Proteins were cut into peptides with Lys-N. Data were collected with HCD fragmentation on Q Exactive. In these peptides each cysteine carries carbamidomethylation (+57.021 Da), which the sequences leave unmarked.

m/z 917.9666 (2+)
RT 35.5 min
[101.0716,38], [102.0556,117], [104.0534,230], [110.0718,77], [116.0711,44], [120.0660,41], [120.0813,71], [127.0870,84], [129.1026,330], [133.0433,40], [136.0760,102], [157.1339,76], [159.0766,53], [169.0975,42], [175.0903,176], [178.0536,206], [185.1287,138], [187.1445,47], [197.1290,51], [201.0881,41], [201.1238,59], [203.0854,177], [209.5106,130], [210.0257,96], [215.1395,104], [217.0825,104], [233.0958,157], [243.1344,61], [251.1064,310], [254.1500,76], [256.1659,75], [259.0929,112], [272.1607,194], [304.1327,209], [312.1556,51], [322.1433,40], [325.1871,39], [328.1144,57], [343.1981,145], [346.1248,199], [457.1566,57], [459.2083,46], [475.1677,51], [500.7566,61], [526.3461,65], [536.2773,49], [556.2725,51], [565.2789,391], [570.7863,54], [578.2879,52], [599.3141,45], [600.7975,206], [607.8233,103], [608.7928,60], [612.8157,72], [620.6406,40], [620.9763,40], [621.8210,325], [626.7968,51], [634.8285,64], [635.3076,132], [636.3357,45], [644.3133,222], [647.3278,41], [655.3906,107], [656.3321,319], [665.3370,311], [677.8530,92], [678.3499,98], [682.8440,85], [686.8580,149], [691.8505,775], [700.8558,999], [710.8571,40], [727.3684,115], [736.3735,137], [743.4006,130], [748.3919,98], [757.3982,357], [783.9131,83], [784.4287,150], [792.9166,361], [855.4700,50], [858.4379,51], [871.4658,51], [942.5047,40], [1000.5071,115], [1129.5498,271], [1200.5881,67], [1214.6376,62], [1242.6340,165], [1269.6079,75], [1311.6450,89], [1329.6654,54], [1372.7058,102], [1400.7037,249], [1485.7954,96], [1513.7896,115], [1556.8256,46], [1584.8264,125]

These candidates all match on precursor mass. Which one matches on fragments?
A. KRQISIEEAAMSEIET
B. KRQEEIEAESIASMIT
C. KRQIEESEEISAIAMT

Option C: KRQIEESEEISAIAMT. b and y ions matched in the spectrum: 3 for A, 6 for B and 22 for C.

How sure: 0.99
Marked peaks: 101.0716 Q immonium | 102.0556 y1-H2O+ | 104.0534 M immonium | 120.0660 y1+ | 157.1339 internal-AI-CO | 159.0766 internal-SA | 175.0903 internal-AM-CO | 185.1287 internal-AI | 201.1238 internal-IS | 203.0854 internal-AM | 215.1395 internal-IE-CO | 217.0825 internal-ES | 233.0958 y2-H2O+ | 243.1344 internal-IE | 251.1064 y2+ | 254.1500 internal-ISA-H2O | 256.1659 internal-AIA | 259.0929 internal-EE | 272.1607 internal-ISA | 304.1327 y3-H2O+ | 322.1433 y3+ | 328.1144 internal-EES-H2O | 343.1981 internal-SAIA | 346.1248 internal-EES | 459.2083 internal-IEES | 475.1677 internal-EESE | 500.7566 b8++ | 526.3461 b4+ | 556.2725 b9-H2O++ | 565.2789 b9++ | 612.8157 b10-H2O++ | 621.8210 b10++ | 655.3906 b5+ | 656.3321 b11-H2O++ | 665.3370 b11++ | 691.8505 b12-H2O++ | 700.8558 b12++ | 748.3919 b13-H2O++ | 757.3982 b13++ | 783.9131 b14-H2O++ | 784.4287 b6+ | 792.9166 b14++ | 858.4379 b15++ | 871.4658 b7+ | 1000.5071 b8+ | 1129.5498 b9+ | 1214.6376 a10+ | 1242.6340 b10+ | 1311.6450 b11-H2O+ | 1329.6654 b11+ | 1372.7058 a12+ | 1400.7037 b12+ | 1485.7954 a13+ | 1513.7896 b13+ | 1556.8256 a14+ | 1584.8264 b14+